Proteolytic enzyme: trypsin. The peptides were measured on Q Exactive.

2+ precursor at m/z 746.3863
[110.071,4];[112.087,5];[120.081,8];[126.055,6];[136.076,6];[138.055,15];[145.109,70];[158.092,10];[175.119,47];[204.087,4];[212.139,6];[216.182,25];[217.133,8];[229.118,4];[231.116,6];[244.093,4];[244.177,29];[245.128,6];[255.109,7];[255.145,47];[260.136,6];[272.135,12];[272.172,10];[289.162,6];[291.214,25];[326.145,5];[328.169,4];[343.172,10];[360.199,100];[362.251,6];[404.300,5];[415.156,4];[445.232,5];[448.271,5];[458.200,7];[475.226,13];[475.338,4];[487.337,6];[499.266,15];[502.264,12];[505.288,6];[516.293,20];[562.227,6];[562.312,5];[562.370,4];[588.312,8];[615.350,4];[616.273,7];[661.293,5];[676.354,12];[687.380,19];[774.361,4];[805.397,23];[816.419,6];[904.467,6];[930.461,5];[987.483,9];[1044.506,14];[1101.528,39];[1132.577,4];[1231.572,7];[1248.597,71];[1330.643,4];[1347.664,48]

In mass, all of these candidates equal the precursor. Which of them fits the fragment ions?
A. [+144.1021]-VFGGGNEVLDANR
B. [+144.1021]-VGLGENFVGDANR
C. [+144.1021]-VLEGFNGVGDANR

Option: A; peptide: [+144.1021]-VFGGGNEVLDANR. Matches among the b and y ions: 20 for A, 7 for B and 7 for C.

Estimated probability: 99%
Ion assignments: R-NH3 immonium = 112.09, F immonium = 120.08, whole tag = 145.11, y1-NH3+ = 158.09, y1+ = 175.12, a1+ = 216.18, EV internal = 229.12, NE internal = 244.09, b1+ = 244.18, y2-NH3+ = 272.14, y2+ = 289.16, y3-NH3+ = 343.17, y3+ = 360.20, b3+ = 448.27, y4-NH3+ = 458.20, y4+ = 475.23, b4+ = 505.29, b5+ = 562.31, y5+ = 588.31, b6+ = 676.35, y6+ = 687.38, b7+ = 805.40, y7+ = 816.42, b8+ = 904.47, y8+ = 930.46, y9+ = 987.48, y10+ = 1044.51, y11+ = 1101.53, b10+ = 1132.58, y12-NH3+ = 1231.57, y12+ = 1248.60